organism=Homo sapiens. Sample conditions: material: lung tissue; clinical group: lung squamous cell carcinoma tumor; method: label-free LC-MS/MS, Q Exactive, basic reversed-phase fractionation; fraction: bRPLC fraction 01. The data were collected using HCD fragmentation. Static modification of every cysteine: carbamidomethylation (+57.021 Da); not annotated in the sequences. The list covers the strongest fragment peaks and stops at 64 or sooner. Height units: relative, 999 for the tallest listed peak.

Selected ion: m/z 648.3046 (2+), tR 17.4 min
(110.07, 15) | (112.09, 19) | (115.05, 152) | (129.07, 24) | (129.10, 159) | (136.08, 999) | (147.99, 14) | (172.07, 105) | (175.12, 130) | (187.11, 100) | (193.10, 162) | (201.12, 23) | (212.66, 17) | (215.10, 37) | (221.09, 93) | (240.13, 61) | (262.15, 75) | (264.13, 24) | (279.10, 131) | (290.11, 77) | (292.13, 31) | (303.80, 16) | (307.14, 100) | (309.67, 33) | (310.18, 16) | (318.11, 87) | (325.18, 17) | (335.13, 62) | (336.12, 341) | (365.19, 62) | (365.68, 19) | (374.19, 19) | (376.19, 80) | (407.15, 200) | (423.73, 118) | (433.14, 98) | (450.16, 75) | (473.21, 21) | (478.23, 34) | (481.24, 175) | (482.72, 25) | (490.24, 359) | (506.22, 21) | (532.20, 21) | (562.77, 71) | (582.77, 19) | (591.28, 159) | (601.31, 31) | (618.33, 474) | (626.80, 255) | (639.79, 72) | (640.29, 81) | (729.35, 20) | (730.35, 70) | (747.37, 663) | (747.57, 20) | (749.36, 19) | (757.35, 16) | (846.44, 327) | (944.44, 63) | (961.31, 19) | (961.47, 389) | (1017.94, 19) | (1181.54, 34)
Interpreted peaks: y1 +R 175.12, y2 +S 262.15, y3 +N 376.19, y4 +N 490.24, y5 +K 618.33, y5^2 309.67, y6 +E 747.37, y6^2 374.19, y7 +V 846.44, y7^2 423.73, y8 +D 961.47, y8^2 481.24, y9^2 +Y 562.77, y10^2 +G 591.28, b1 +(+43.01)-A 115.05, b2 +G 172.07, b3 +Y 335.13, b4 +D 450.16, y4-NH3 473.21, y5-NH3 601.31, y6-H2O 729.35, y6-NH3 730.35, y6-H2O^2 365.19, y6-NH3^2 365.68, y8-NH3 944.44, y10-NH3^2 582.77, a3 307.14, parent-NH3^2 639.79, DV-CO internal 187.11, GY-CO internal 193.10, DV internal 215.10, GY internal 221.09, YD internal 279.10, GYD internal 336.12, imm. R-NH3 112.09, imm. Y 136.08, parent-NH3^2+i 640.29
Suggested sequence: (+43.01)-AGYDVEKNNSR
Confidence: confident, 99%
Runners-up: none found
Mods: carbamylation on the N-terminus; Monoisotopic mass: 1294.5902 Da; Intensity explained: 81%; Cleavages seen: 10 of 10